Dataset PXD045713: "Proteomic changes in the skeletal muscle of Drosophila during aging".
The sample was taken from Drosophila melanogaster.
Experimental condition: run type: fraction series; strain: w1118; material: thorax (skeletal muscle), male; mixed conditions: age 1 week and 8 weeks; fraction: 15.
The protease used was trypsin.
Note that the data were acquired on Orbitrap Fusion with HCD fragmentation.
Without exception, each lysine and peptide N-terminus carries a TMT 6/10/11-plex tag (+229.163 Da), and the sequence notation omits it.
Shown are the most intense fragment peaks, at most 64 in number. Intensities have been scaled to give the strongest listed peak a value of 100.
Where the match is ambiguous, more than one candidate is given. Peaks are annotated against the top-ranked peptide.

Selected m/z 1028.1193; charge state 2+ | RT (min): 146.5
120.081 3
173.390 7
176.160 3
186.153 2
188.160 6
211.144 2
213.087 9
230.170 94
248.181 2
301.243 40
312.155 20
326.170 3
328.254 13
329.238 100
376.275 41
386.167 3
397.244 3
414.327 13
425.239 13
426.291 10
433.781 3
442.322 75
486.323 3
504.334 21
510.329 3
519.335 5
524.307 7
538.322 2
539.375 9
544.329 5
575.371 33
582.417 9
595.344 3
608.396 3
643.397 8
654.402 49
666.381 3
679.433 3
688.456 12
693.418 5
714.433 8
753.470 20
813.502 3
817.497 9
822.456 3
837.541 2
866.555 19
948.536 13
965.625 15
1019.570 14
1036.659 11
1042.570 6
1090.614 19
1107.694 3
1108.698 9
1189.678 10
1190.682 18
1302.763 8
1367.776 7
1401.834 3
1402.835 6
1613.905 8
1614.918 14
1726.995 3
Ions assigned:
internal-LP: 211.144
internal-PD: 213.087
tag ion: 230.170
a(1): 301.243
internal-PDV: 312.155
internal-LPD: 326.170
b(1): 329.238
y(1): 376.275
a(2): 414.327
internal-LPDV: 425.239
b(2): 442.322
y(2)-H2O: 486.323
y(2): 504.334
internal-PDVIV: 524.307
b(3): 539.375
y(3): 575.371
y(9) 2+: 595.344
b(4): 654.402
y(4): 688.456
b(5): 753.470
y(5): 817.497
b(6): 866.555
y(6): 948.536
b(7): 965.625
y(7): 1019.570
b(8): 1036.659
y(8): 1090.614
b(9): 1107.694
y(9): 1189.678
y(10): 1302.763
b(11): 1367.776
y(11): 1401.834
y(13): 1613.905
y(13) M+1: 1614.918
y(14): 1726.995
Ranked matches:
1) VLPDVIVAAMEIAQK	high, 99%
Modified residues: only the fixed ones
Formula: C88[13C]8H165N19[15N]2O25S
Calculated mass: 2054.2215 Da
Mass error: +1.2 ppm
Explained intensity: 82%
Bond coverage: 14 of 14
Neutral mass: 2054.224 Da
Residues the ladder does not order: none